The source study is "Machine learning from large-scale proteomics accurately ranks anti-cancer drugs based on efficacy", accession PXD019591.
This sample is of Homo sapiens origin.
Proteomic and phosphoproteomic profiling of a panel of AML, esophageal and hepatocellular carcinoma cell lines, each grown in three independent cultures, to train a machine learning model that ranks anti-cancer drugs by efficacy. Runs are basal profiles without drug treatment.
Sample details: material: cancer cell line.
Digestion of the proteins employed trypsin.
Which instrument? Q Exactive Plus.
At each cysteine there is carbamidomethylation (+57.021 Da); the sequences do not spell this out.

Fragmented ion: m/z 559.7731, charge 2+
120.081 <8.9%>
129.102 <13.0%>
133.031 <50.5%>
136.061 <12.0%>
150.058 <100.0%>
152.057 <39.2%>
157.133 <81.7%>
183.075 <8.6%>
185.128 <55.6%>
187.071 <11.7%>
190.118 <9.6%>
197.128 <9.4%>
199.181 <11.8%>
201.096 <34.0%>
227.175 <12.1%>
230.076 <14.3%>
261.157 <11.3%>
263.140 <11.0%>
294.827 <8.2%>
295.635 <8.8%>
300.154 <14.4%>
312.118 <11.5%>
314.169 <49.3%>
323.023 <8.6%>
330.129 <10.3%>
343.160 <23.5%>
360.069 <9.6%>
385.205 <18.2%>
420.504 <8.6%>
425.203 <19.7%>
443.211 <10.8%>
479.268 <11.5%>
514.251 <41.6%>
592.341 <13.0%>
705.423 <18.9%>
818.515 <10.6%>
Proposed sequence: ALEAELNDLM
Confidence in the match: firm, 99%
Modified residues: none; Molecular formula: C47H79N11O18S; Calculated mass: 1117.5325 Da; Intensity explained: 54%; Backbone bonds with an ion: 6 of 9; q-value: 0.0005; Protein: RNA polymerase II subunit A C-terminal domain phosphatase (CTDP1, Q9Y5B0); Neutral mass: 1117.532 Da; Order not fixed by the main ion series: A1-L2, L6-D8
Explained peaks: 150.058 y1 | 263.140 y2 | 185.128 b2 | 314.169 b3 | 385.205 b4 | 514.251 b5 | 157.133 a2 | 230.076 int(ND) | 312.118 int(EAE-18) | 330.129 int(EAE) | 343.160 int(LND) | 443.211 int(LEAE)